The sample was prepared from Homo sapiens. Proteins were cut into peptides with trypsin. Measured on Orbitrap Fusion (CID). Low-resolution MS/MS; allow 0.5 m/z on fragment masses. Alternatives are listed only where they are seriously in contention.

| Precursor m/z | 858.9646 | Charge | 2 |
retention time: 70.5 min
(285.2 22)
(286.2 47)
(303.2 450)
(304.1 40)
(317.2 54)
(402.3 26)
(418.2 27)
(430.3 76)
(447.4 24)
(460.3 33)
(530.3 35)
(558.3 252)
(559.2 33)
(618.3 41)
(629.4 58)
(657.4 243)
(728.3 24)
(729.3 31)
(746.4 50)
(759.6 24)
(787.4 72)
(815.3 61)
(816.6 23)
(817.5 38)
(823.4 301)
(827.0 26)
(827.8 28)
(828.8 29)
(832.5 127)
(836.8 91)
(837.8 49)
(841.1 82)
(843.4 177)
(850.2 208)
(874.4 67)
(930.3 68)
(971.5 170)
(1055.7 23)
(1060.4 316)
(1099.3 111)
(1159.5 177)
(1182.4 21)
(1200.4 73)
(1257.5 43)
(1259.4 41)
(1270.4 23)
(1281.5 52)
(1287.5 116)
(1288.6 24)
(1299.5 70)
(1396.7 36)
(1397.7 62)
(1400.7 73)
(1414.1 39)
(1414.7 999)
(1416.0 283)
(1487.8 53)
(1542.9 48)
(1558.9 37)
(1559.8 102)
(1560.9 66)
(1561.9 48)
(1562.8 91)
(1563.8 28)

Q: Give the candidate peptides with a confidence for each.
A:
  (+229.16)-SLQVWQQTVDQR (confidence 99%)

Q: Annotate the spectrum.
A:
- y2, 303.2
- b1, 317.2
- a2, 402.3
- y3, 418.2
- b2, 430.3
- a3, 530.3
- b3, 558.3
- b3 iso1, 559.2
- y5, 618.3
- a4, 629.4
- b4, 657.4
- y6-H2O, 728.3
- y6-NH3, 729.3
- y6, 746.4
- a5, 815.3
- b5, 843.4
- precursor-H2O(2+), 850.2
- y7, 874.4
- b6, 971.5
- y8, 1060.4
- y9, 1159.5
- y10, 1287.5
- y10 iso1, 1288.6
- b9, 1299.5
- b10-H2O, 1396.7
- b10-NH3, 1397.7
- y11, 1400.7
- b10, 1414.7
- b11, 1542.9